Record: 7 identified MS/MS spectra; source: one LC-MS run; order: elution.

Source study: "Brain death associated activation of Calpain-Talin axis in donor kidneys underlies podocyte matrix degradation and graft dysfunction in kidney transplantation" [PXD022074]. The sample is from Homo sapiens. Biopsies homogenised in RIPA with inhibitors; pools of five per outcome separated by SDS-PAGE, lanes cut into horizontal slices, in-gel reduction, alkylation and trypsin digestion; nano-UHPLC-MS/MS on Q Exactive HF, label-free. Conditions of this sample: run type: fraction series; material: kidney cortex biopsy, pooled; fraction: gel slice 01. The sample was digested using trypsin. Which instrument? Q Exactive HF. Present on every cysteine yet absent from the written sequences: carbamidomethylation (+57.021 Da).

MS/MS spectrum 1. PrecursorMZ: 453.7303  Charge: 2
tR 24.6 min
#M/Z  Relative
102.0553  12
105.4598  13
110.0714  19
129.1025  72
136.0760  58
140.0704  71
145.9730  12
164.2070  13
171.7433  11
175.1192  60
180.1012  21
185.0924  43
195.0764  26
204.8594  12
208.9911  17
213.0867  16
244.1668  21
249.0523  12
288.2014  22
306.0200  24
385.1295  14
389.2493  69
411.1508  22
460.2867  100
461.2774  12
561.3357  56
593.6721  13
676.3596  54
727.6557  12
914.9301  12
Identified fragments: {"y1 +R": 175.1192, "y2 +L": 288.2014, "y3 +T": 389.2493, "y4 +A": 460.2867, "y5 +T": 561.3357, "y6 +D": 676.3596, "b2-18": 213.0867, "a1": 102.0553}
Candidate peptides:
1) ETDTATLR (prob. 99%)
Elemental formula: C36H63N11O16

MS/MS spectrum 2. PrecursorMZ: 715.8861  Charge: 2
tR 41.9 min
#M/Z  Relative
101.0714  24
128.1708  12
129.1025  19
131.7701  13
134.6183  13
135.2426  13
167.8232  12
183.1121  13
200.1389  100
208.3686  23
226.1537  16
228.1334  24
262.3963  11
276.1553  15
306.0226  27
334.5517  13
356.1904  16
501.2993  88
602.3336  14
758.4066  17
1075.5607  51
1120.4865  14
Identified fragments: {"y2 +EK": 276.1553, "y4 +PK": 501.2993, "y6 +EQ": 758.4066, "y9 +GFL": 1075.5607, "y10^2+ +Q": 602.3336, "b2 +NL": 228.1334, "b3 +Q": 356.1904, "y1-18": 129.1025, "a2": 200.1389, "int PK": 226.1537, "Imm-Q": 101.0714}
Candidate peptides:
1) NLQGFLEQPKEK (prob. 90%)
Elemental formula: C64H103N17O20

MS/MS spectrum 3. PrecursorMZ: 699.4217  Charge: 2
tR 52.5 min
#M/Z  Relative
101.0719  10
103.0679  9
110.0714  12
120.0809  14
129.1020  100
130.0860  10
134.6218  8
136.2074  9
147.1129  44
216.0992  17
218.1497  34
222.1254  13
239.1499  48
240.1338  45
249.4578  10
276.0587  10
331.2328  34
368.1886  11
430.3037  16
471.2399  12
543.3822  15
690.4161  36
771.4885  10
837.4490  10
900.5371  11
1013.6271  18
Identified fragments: {"y1 +K": 147.1129, "y2 +A": 218.1497, "y3 +L": 331.2328, "y4 +V": 430.3037, "y5 +L": 543.3822, "y7 +DI": 771.4885, "y8 +E": 900.5371, "y9 +L": 1013.6271, "y1-18": 129.1020, "y1-17": 130.0860, "b2-18": 239.1499, "b2-17": 240.1338, "b3-17": 368.1886, "b7-18": 837.4490, "a1": 101.0719, "parent-18^2+": 690.4161}
Candidate peptides:
1) QKQLEDILVLAK (prob. 99%)
Elemental formula: C63H112N16O19

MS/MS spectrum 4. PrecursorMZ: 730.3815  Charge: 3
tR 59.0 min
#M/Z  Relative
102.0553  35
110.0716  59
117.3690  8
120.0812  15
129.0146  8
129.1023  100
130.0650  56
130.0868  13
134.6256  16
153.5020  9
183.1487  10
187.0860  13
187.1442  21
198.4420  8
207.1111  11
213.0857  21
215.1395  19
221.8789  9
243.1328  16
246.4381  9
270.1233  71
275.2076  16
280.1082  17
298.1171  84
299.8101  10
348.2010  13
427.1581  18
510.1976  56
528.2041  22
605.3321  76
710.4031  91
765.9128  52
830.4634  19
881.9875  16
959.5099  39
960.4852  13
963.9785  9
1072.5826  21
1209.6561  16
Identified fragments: {"y2 +KK": 275.2076, "y7": 830.4634, "y8 +E": 959.5099, "y9 +L": 1072.5826, "y10 +H": 1209.6561, "y10^2+": 605.3321, "y12^2+ +PL": 710.4031, "y15^2+ +TLE": 881.9875, "b2 +[Gln->pyro-Glu]-QW": 298.1171, "b3 +E": 427.1581, "b4 +T": 528.2041, "y1-18": 129.1023, "y1-17": 130.0868, "y13-18^2+": 765.9128, "b2-18": 280.1082, "b4-18": 510.1976, "a2": 270.1233, "int TL-28": 187.1442, "int TL": 215.1395, "int LE": 243.1328, "int PLH": 348.2010, "Imm-E": 102.0553, "Imm-H": 110.0716}
Candidate peptides:
1) [Gln->pyro-Glu]-QWETLEPLHLEAENQIKK (prob. 99%)
Elemental formula: C99H153N25O31

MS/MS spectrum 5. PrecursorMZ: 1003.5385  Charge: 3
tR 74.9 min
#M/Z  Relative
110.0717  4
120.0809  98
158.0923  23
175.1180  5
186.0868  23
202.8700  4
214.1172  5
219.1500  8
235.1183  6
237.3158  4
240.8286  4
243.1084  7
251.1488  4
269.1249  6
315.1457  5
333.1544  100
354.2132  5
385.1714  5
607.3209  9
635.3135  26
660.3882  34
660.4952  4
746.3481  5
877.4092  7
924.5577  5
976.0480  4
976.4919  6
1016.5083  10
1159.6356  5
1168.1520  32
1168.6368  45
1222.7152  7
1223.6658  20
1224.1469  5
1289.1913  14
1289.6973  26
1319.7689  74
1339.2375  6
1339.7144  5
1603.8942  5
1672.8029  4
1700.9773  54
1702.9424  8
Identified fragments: {"y1 +R": 175.1180, "y10": 1222.7152, "y11 +P": 1319.7689, "y11^2+": 660.3882, "y15": 1700.9773, "y23^2+": 1289.1913, "b2 +NA": 186.0868, "b3 +F": 333.1544, "y21-17^2+": 1159.6356, "y22-17^2+": 1223.6658, "b3-18": 315.1457, "b16-17": 1672.8029, "a2": 158.0923, "int VN": 214.1172, "int HP": 235.1183, "int NQ": 243.1084, "int LH": 251.1488, "int PNG": 269.1249, "int PTAD": 385.1714, "int PTADLH": 635.3135, "Imm-H": 110.0717, "Imm-F": 120.0809, "y23^2+ isotope": 1289.6973}
Candidate peptides:
1) NAFVNQPTADLHPNGLPPSYTIILLFR (prob. 90%)
Elemental formula: C140H214N36O38

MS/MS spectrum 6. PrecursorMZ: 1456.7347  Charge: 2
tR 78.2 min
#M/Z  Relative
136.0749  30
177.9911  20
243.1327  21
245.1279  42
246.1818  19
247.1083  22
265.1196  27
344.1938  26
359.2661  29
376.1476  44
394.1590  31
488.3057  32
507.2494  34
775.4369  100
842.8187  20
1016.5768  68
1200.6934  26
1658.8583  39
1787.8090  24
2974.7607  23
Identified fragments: {"y2 +VK": 246.1818, "y3 +L": 359.2661, "y4 +E": 488.3057, "y7 +GMV": 775.4369, "y9 +LQ": 1016.5768, "y11 +AL": 1200.6934, "y15": 1658.8583, "b2 +YT": 265.1196, "b3 +E": 394.1590, "b4 +L": 507.2494, "b2-18": 247.1083, "b3-18": 376.1476, "int EL": 243.1327, "int PF": 245.1279, "int PFV": 344.1938, "Imm-Y": 136.0749}
Candidate peptides:
1) YTELSSPFVTESQQDALLQGMVELVK (prob. 90%)
Elemental formula: C129H206N30O44S

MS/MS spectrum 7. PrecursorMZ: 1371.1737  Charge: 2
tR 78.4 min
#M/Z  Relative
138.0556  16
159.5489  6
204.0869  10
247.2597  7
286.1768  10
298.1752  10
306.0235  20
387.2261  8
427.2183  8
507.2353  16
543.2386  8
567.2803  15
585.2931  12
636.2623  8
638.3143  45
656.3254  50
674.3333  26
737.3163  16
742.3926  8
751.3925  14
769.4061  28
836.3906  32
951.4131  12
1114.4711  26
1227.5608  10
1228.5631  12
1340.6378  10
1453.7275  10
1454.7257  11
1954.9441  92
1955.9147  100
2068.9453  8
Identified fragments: {"y4": 507.2353, "y5 +E": 636.2623, "y6 +T": 737.3163, "y7 +V": 836.3906, "y8 +D": 951.4131, "y9 +Y": 1114.4711, "y10 +L": 1227.5608, "y11 +L": 1340.6378, "y12 +L": 1453.7275, "y17": 1954.9441, "b7": 674.3333, "b6-18": 585.2931, "b7-18": 656.3254, "b8-18": 769.4061, "int TLA": 286.1768, "y10 isotope": 1228.5631, "y12 isotope": 1454.7257}
Candidate peptides:
1) GTETTLALPMASDLLLYDVTENSMR (prob. 90%)
Elemental formula: C117H193N29O42S2